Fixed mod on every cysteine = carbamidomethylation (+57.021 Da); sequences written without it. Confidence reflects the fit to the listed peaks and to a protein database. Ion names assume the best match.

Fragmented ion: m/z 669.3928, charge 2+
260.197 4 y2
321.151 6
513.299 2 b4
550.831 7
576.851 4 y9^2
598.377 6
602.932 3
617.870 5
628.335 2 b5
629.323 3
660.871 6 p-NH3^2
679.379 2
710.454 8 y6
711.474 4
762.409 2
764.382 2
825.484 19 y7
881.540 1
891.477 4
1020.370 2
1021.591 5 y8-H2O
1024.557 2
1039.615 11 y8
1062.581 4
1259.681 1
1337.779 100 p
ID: ANIK(hib)DLSHILK (probable)
Modified residues: hydroxyisobutyrylation on K4
Chemical formula: C60H104N16O18
Calculated monoisotopic mass: 1336.7715 Da
Mass error: -0.3 ppm
Intensity explained: 75%
Bonds covered: 5 of 10
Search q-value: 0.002
Protein match: Syntaxin-binding protein 2 (Stxbp2, Q64324)
Position in protein: 321-331
Residues whose order the peaks leave open: A1-N2, L6-I9, L10-K11

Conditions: Sample species: Mus musculus. Sample conditions: material: kidney. The proteins had been digested by trypsin. Data were collected on timsTOF Pro. Charge deconvolution was applied to those fragments whose charge was readable.